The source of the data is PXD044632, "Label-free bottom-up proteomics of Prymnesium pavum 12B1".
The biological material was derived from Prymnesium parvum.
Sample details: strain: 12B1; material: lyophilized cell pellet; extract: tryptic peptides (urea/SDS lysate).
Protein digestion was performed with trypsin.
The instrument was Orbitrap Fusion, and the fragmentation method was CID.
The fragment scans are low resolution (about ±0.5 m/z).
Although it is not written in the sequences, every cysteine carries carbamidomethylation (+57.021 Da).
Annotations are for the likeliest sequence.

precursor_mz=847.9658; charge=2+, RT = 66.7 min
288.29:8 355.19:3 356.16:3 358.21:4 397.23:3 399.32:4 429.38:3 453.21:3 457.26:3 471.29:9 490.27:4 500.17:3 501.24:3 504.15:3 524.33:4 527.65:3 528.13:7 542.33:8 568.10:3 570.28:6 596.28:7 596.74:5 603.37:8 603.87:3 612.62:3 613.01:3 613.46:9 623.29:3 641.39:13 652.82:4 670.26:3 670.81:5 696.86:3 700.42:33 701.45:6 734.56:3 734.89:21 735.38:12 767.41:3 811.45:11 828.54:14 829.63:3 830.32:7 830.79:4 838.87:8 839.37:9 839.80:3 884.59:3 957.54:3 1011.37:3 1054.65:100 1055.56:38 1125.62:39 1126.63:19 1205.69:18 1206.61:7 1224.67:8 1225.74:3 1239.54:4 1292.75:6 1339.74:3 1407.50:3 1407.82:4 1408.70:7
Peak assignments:
ion	m/z
y2	288.29
y3-H2O	399.32
b4-H2O	453.21
b4	471.29
a5	542.33
b5	570.28
y5	603.37
y11++	613.01
b6-H2O	623.29
b6	641.39
y6	700.42
y6 iso1	701.45
y13++	734.89
y7-NH3	811.45
y7	828.54
y7 iso1	829.63
y8	957.54
y9	1054.65
y9 iso1	1055.56
y10	1125.62
y10 iso1	1126.63
y11	1224.67
y11 iso1	1225.74
y12	1339.74
b13	1407.82
Proposed peptide: LLEDVAPEKPVSEIR (near certain, 99%)
Modified residues: none; Matched intensity: 66%; Source protein: Calmodulin (AB1Y20_001329, A0AB34KD48); Location: 1564-1578